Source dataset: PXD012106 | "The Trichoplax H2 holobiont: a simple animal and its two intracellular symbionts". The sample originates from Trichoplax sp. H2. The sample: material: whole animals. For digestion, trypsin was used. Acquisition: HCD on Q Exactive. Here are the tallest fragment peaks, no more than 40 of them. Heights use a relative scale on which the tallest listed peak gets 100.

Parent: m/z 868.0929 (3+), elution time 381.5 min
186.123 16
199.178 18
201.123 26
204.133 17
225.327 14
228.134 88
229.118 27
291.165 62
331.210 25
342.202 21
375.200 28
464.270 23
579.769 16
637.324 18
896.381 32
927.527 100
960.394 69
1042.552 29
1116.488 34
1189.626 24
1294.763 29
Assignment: LNFIDVATGSLGQGLGVAC[Carbamidomethyl]GM[Oxidation]AYSGK
P(correct): 60%
Next best: n/a
Ion assignments:
mz,ion
186.123,y2-H2O
201.123,int SL
204.133,y2
228.134,b2
229.118,int ID
291.165,y3
375.200,b3
960.394,y9
1116.488,y11